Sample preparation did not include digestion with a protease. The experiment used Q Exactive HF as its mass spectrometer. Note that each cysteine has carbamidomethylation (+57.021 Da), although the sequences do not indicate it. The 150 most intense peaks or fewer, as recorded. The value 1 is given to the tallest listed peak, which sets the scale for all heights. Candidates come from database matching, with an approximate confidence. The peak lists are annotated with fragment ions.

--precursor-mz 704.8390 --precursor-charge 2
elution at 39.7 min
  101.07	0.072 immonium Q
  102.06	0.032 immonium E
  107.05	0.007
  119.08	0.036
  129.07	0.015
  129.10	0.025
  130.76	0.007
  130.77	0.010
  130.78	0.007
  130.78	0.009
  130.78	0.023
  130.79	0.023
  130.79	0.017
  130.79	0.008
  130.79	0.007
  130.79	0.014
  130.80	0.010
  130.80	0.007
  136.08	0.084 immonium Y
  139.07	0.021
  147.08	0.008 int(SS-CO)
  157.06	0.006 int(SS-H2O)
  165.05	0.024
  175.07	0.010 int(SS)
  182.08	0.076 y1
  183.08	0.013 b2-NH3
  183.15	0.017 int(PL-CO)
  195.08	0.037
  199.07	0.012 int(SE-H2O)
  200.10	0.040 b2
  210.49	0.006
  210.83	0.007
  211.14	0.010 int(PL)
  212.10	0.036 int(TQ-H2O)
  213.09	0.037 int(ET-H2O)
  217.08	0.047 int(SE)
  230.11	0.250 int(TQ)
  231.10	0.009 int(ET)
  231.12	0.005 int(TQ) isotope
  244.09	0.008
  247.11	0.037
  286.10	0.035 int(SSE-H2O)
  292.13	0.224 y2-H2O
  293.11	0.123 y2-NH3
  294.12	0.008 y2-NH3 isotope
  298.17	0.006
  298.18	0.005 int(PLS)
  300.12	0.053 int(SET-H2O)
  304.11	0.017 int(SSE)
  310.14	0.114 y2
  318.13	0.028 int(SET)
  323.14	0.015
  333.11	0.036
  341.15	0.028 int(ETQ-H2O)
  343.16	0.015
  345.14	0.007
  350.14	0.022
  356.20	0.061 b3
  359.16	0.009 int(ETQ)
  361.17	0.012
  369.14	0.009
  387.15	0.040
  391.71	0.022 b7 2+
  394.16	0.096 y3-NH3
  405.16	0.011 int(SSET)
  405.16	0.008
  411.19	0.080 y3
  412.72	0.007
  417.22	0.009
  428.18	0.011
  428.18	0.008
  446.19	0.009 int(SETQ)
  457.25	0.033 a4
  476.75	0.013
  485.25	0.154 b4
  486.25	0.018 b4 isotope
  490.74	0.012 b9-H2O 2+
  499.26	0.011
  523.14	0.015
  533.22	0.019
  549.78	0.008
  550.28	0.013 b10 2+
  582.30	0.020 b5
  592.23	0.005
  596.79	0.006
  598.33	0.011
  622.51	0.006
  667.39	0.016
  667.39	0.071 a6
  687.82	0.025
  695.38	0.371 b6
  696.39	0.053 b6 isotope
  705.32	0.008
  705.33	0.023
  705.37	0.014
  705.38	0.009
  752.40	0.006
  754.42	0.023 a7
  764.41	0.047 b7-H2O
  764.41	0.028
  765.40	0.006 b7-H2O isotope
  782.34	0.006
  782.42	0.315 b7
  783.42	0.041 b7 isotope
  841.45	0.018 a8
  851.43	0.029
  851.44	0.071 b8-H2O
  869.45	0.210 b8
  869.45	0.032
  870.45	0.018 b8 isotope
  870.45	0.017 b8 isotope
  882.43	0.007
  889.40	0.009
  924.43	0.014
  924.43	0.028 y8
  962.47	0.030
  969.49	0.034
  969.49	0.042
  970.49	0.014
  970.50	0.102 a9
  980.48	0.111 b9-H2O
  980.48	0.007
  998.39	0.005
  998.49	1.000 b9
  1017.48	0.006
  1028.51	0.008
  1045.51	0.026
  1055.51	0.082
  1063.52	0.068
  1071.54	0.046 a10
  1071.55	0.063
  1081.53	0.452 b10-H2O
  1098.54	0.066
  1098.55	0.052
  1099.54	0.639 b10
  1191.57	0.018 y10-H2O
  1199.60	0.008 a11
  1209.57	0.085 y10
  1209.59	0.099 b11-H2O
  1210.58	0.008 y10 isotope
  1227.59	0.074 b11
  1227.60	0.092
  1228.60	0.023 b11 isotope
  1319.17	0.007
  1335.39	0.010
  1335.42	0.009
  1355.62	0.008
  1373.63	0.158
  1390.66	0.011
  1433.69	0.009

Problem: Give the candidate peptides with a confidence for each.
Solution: {"AQREPLSSETQY": "almost certain, 99%"}

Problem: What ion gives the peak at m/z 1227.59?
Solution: The ion b11 gives the peak at m/z 1227.59; it corresponds to the first 11 residues (AQREPLSSETQ), charge 1+.

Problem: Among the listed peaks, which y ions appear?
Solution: y1, y2, y3, y8 and y10.